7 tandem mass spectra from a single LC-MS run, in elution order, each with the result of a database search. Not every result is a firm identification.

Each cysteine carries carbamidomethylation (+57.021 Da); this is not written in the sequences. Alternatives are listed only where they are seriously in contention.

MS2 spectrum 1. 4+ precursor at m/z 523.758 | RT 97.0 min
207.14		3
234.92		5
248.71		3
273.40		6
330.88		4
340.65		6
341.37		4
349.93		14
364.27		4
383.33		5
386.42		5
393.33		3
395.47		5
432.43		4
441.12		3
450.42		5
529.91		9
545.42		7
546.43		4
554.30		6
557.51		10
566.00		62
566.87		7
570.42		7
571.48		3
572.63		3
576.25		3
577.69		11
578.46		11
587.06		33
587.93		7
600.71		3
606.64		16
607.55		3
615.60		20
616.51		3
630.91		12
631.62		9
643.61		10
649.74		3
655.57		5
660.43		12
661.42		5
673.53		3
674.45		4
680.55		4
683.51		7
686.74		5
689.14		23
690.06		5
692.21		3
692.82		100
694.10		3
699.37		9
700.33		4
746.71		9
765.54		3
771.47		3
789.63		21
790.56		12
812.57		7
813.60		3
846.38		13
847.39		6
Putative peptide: QFTHSDFVNNLEDLREK, probability 0.95
Fragment annotation:
207.14		3 "unassigned"
234.92		5 "unassigned"
248.71		3 "unassigned"
273.40		6 "unassigned"
330.88		4 "unassigned"
340.65		6 "unassigned"
341.37		4 "unassigned"
349.93		14 "unassigned"
364.27		4 "unassigned"
383.33		5 "unassigned"
386.42		5 "unassigned"
393.33		3 "unassigned"
395.47		5 "unassigned"
432.43		4 "unassigned"
441.12		3 "unassigned"
450.42		5 "unassigned"
529.91		9 "b(9)-H2O++"
545.42		7 "y(4)+"
546.43		4 "unassigned"
554.30		6 "unassigned"
557.51		10 "unassigned"
566.00		62 "y(9)++"
566.87		7 "unassigned"
570.42		7 "unassigned"
571.48		3 "unassigned"
572.63		3 "unassigned"
576.25		3 "unassigned"
577.69		11 "unassigned"
578.46		11 "unassigned"
587.06		33 "b(10)-H2O++"
587.93		7 "unassigned"
600.71		3 "unassigned"
606.64		16 "unassigned"
607.55		3 "unassigned"
615.60		20 "y(10)++"
616.51		3 "unassigned"
630.91		12 "unassigned"
631.62		9 "unassigned"
643.61		10 "unassigned"
649.74		3 "unassigned"
655.57		5 "unassigned"
660.43		12 "y(5)+"
661.42		5 "y(5)+ M+1"
673.53		3 "unassigned"
674.45		4 "unassigned"
680.55		4 "unassigned"
683.51		7 "unassigned"
686.74		5 "unassigned"
689.14		23 "y(11)++"
690.06		5 "unassigned"
692.21		3 "unassigned"
692.82		100 "unassigned"
694.10		3 "unassigned"
699.37		9 "b(6)-NH3+"
700.33		4 "b(6)-NH3+ M+1"
746.71		9 "y(12)++"
765.54		3 "unassigned"
771.47		3 "y(6)-H2O+"
789.63		21 "y(6)+"
790.56		12 "y(6)+ M+1"
812.57		7 "unassigned"
813.60		3 "unassigned"
846.38		13 "b(7)-NH3+"
847.39		6 "b(7)-NH3+ M+1"

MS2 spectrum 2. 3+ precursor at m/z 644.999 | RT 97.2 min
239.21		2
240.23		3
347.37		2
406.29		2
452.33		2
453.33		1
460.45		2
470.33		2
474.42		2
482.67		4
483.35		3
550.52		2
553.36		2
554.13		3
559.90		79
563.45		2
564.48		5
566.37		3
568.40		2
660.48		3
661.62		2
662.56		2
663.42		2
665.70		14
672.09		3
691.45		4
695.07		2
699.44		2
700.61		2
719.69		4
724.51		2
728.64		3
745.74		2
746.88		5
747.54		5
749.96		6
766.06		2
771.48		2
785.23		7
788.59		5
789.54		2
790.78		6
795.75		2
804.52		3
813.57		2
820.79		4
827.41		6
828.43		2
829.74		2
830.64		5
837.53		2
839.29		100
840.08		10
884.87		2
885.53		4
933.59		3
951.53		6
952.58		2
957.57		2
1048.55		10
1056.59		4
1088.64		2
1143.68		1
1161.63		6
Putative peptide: QQPSYLQHYQSLIAEK, probability 0.99
Fragment annotation:
239.21		2 "b(2)-H2O+"
240.23		3 "b(2)-NH3+"
347.37		2 "unassigned"
406.29		2 "unassigned"
452.33		2 "unassigned"
453.33		1 "unassigned"
460.45		2 "unassigned"
470.33		2 "unassigned"
474.42		2 "unassigned"
482.67		4 "unassigned"
483.35		3 "unassigned"
550.52		2 "unassigned"
553.36		2 "unassigned"
554.13		3 "unassigned"
559.90		79 "y(14)+++"
563.45		2 "unassigned"
564.48		5 "unassigned"
566.37		3 "unassigned"
568.40		2 "unassigned"
660.48		3 "y(6)+"
661.62		2 "unassigned"
662.56		2 "unassigned"
663.42		2 "unassigned"
665.70		14 "y(11)++"
672.09		3 "unassigned"
691.45		4 "unassigned"
695.07		2 "unassigned"
699.44		2 "unassigned"
700.61		2 "unassigned"
719.69		4 "unassigned"
724.51		2 "unassigned"
728.64		3 "unassigned"
745.74		2 "unassigned"
746.88		5 "y(12)++"
747.54		5 "unassigned"
749.96		6 "unassigned"
766.06		2 "unassigned"
771.48		2 "y(7)-NH3+"
785.23		7 "unassigned"
788.59		5 "y(7)+"
789.54		2 "y(7)+ M+1"
790.78		6 "unassigned"
795.75		2 "unassigned"
804.52		3 "unassigned"
813.57		2 "unassigned"
820.79		4 "unassigned"
827.41		6 "b(7)-H2O+"
828.43		2 "unassigned"
829.74		2 "unassigned"
830.64		5 "unassigned"
837.53		2 "unassigned"
839.29		100 "y(14)++"
840.08		10 "unassigned"
884.87		2 "unassigned"
885.53		4 "unassigned"
933.59		3 "y(8)-H2O+"
951.53		6 "y(8)+"
952.58		2 "y(8)+ M+1"
957.57		2 "unassigned"
1048.55		10 "unassigned"
1056.59		4 "unassigned"
1088.64		2 "y(9)+"
1143.68		1 "unassigned"
1161.63		6 "unassigned"

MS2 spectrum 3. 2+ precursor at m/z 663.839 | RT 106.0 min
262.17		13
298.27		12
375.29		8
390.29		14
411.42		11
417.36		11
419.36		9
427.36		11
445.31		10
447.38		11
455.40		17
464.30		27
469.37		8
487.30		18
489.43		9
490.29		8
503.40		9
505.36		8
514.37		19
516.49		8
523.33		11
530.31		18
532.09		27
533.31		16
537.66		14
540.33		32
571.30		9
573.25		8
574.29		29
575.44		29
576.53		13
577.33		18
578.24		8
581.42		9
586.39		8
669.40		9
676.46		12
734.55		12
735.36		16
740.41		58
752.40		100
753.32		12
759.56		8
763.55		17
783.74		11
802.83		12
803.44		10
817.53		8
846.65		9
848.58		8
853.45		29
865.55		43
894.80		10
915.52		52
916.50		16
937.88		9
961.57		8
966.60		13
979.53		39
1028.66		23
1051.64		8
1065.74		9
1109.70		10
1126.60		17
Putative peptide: SLFNLNSSGLM(+15.99)K, probability 0.85
Fragment annotation:
262.17		13 "unassigned"
298.27		12 "unassigned"
375.29		8 "unassigned"
390.29		14 "y(3)-NH3+"
411.42		11 "unassigned"
417.36		11 "unassigned"
419.36		9 "unassigned"
427.36		11 "unassigned"
445.31		10 "b(4)-NH3+"
447.38		11 "unassigned"
455.40		17 "unassigned"
464.30		27 "y(4)+"
469.37		8 "unassigned"
487.30		18 "unassigned"
489.43		9 "unassigned"
490.29		8 "unassigned"
503.40		9 "unassigned"
505.36		8 "unassigned"
514.37		19 "unassigned"
516.49		8 "unassigned"
523.33		11 "unassigned"
530.31		18 "unassigned"
532.09		27 "unassigned"
533.31		16 "unassigned"
537.66		14 "unassigned"
540.33		32 "unassigned"
571.30		9 "unassigned"
573.25		8 "unassigned"
574.29		29 "unassigned"
575.44		29 "b(5)+"
576.53		13 "b(5)+ M+1"
577.33		18 "unassigned"
578.24		8 "unassigned"
581.42		9 "unassigned"
586.39		8 "unassigned"
669.40		9 "unassigned"
676.46		12 "unassigned"
734.55		12 "unassigned"
735.36		16 "y(7)-NH3+"
740.41		58 "unassigned"
752.40		100 "y(7)+"
753.32		12 "y(7)+ M+1"
759.56		8 "unassigned"
763.55		17 "unassigned"
783.74		11 "unassigned"
802.83		12 "unassigned"
803.44		10 "unassigned"
817.53		8 "unassigned"
846.65		9 "unassigned"
848.58		8 "unassigned"
853.45		29 "unassigned"
865.55		43 "y(8)+"
894.80		10 "unassigned"
915.52		52 "unassigned"
916.50		16 "unassigned"
937.88		9 "unassigned"
961.57		8 "unassigned"
966.60		13 "unassigned"
979.53		39 "y(9)+"
1028.66		23 "unassigned"
1051.64		8 "unassigned"
1065.74		9 "unassigned"
1109.70		10 "unassigned"
1126.60		17 "y(10)+"

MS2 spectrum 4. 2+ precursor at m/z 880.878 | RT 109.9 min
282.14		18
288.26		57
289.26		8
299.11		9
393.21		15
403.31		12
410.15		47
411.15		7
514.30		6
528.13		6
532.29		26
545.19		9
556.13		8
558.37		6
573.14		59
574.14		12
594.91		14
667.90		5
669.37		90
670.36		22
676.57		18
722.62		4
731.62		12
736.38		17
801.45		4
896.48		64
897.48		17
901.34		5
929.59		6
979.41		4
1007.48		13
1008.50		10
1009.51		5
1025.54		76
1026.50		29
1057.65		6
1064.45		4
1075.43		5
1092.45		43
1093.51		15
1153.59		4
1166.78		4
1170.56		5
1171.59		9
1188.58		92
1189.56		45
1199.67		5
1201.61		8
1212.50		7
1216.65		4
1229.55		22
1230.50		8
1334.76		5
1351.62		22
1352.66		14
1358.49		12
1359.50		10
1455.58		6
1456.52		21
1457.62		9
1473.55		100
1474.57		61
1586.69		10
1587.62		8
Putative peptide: unassigned

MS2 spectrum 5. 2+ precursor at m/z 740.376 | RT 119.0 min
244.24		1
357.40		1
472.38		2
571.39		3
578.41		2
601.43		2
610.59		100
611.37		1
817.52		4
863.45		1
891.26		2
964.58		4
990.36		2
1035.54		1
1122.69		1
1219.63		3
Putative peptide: no reliable match

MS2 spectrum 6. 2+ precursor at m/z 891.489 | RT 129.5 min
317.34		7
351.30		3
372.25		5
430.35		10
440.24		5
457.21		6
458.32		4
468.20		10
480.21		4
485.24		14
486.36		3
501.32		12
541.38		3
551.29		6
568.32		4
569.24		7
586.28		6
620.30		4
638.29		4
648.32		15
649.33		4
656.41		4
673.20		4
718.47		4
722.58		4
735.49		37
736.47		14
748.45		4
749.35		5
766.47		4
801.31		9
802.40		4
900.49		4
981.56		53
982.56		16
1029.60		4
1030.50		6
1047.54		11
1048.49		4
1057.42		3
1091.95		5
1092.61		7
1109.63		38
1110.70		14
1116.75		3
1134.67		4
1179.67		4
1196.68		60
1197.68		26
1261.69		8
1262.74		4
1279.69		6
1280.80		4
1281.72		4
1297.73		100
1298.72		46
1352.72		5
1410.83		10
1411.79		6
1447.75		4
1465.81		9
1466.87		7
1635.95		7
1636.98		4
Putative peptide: none found

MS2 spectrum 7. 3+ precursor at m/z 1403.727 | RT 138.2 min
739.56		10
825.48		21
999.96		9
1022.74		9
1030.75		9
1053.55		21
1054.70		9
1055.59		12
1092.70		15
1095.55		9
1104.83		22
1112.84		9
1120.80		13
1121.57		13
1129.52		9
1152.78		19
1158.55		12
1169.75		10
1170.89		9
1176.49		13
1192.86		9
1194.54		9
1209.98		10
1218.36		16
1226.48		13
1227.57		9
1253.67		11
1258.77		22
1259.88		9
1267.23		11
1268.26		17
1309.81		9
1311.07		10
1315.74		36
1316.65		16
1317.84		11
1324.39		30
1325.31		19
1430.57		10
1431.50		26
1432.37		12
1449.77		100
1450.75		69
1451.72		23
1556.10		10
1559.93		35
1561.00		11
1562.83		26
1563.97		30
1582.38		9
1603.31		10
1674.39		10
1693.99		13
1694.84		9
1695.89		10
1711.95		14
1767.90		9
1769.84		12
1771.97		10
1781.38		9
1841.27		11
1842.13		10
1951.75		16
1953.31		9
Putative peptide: no reliable match

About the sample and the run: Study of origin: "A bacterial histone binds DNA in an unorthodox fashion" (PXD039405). Sample conditions: organism: Bdellovibrio bacteriovorus; material: cells; extract: sucrose gradient top fraction (soluble cytosolic proteins); method: LTQ Orbitrap Velos, CID, 120 min stepped gradient. Enzyme: trypsin. Fragment ions were generated by CID. The fragment scans are low resolution (about ±0.5 m/z).